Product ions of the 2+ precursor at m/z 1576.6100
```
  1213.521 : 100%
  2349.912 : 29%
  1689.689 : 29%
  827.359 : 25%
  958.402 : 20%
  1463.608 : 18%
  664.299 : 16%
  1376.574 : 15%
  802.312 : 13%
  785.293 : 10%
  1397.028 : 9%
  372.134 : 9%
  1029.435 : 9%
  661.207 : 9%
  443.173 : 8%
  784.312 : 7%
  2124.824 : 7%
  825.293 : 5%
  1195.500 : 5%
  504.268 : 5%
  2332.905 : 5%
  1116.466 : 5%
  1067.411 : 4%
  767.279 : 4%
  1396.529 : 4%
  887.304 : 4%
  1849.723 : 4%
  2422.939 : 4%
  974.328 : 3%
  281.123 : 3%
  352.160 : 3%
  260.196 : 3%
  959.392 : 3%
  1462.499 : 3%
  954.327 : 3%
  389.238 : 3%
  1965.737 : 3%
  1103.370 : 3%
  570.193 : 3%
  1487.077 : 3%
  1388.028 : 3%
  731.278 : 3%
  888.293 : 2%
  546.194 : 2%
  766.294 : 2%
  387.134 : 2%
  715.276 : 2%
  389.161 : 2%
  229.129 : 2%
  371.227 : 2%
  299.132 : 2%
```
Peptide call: GQSSPNC[Carbamidomethyl]APEC[Carbamidomethyl]NC[Carbamidomethyl]PESYPSAMYC[Carbamidomethyl]DELK with an M+1 precursor
ID confidence: strong, 85%
Alternative assignments: anything else (very weak, 15%)
PTMs: carbamidomethylation on C7, carbamidomethylation on C11, carbamidomethylation on C13 and carbamidomethylation on C23
Chemical formula: C127H191N35O49S5
Source protein: Lumican (LUM, P51884)
Organism: Homo sapiens
Peak annotations: y10 (1213.52), y19 (2349.91), y14 (1689.69), y6 (827.36), y7 (958.40), y12 (1463.61), y5 (664.30), y11 (1376.57), b8 (802.31), b8-NH3 (785.29), y23++ M+1 (1397.03), internal PNC[Carbamidomethyl] (372.13), y8 (1029.44), internal PEC[Carbamidomethyl]NC[Carbamidomethyl] (661.21), internal PNC[Carbamidomethyl]A (443.17), b8-H2O (784.31), y10-H2O (1195.50), y4 (504.27), y19-NH3 (2332.91), y9 (1116.47), y23++ (1396.53), y15 (1849.72), internal SPN-H2O (281.12), y2 (260.20), b13 (1462.50), y3 (389.24), y23-NH3++ (1388.03), b7 (731.28), internal PEC[Carbamidomethyl] (387.13), y3-H2O (371.23), internal SPN (299.13)

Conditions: The biological material was derived from Homo sapiens. The sample: material: saphenous vein tissue; clinical group: normal saphenous vein; extract: 4 M guanidine hydrochloride extract. The experiment used HCD for fragmentation.